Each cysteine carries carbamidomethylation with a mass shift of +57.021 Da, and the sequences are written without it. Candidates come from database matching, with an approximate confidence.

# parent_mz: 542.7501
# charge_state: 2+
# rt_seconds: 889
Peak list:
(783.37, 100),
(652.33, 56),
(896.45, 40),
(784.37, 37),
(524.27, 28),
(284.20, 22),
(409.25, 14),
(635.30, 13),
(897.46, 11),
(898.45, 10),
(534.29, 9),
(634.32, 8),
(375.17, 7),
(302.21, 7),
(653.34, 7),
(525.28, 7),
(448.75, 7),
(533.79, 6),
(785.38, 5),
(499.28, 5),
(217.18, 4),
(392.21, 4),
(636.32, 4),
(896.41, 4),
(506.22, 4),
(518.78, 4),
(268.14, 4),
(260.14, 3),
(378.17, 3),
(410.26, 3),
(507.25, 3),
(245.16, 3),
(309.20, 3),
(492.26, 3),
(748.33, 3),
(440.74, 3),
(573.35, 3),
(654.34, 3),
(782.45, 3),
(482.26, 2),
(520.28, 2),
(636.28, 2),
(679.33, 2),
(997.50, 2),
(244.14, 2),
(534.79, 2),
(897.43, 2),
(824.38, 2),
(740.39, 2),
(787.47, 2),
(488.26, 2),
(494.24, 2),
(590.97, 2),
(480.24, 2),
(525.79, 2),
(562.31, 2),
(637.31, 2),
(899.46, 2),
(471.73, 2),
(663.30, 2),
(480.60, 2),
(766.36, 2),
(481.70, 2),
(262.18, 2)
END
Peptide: STIMQDFDK
Estimated confidence: 99%
Modifications: none
Calculated mass: 1083.4907 Da
Cleavages seen: 7 of 8
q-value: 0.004
Protein: Meiotic sister chromatid recombination protein 1 (MSC1, Q03104)
Position in protein: 419-427
Organism: Saccharomyces cerevisiae
Termini: one end was not made by the enzyme
Residues the ladder does not order: D8-K9
Peak annotations:
783.37	y6
652.33	y5
896.45	y7
784.37	y6 M+1
524.27	y4
284.20	b3-H2O
409.25	y3
635.30	y5-NH3
634.32	y5-H2O
302.21	b3
653.34	y5 M+1
525.28	y4 M+1
448.75	y7++
499.28	y8++
506.22	y4-H2O
410.26	y3 M+1
245.16	y2-NH3
636.28	y5-NH3 M+1
997.50	y8
244.14	y2-H2O
897.43	y7 M+1
766.36	y6-NH3
262.18	y2

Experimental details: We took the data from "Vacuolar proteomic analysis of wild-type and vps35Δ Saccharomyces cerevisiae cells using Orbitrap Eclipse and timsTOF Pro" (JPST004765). The sample was obtained from Saccharomyces cerevisiae. Label-free proteomics of vacuoles isolated from wild-type and vps35Δ (retromer-deficient) Saccharomyces cerevisiae BY4741 cells harvested at stationary phase. The aim is to identify retromer cargoes that accumulate on vacuoles when retromer fails and that promote vacuolar membrane curvature linked to lipid droplet degradation. Proteins were digested with trypsin. Fragment masses are of low resolution, good to about 0.5 m/z.